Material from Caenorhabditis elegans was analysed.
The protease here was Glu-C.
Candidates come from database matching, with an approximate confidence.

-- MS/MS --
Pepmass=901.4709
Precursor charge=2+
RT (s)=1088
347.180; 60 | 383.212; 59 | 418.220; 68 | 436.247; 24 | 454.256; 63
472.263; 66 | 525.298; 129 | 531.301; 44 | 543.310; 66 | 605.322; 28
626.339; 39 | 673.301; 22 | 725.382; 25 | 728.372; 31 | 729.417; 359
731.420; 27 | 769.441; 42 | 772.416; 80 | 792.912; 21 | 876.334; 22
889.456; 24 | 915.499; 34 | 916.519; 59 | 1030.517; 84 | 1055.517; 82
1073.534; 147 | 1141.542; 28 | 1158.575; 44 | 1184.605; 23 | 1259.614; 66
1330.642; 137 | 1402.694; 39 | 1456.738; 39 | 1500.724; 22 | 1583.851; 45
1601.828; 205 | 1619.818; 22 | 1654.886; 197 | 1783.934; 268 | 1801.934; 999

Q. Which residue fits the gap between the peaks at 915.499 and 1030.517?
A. The step is 115.018; aspartate (D) has residue mass 115.027 and matches it.

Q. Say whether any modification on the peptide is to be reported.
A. Nope.

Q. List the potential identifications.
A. TVTVAATQDWPTLAKAE [confident]

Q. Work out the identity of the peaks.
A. 525.298 [b6-H2O]; 543.310 [b6]; 626.339 [b7-H2O]; 729.417 [y7]; 772.416 [b8]; 792.912 [y15-NH3++]; 915.499 [y8]; 1030.517 [y9]; 1055.517 [b10-H2O]; 1073.534 [b10]; 1141.542 [y10-NH3]; 1158.575 [y10]; 1259.614 [y11]; 1330.642 [y12]; 1583.851 [b15]; 1601.828 [y15]; 1654.886 [b16]; 1801.934 [precursor]

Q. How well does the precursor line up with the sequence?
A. The m/z should be 901.4702 in theory, so the error is +0.8 ppm.

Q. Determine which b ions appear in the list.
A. b6, b8, b10, b15 and b16.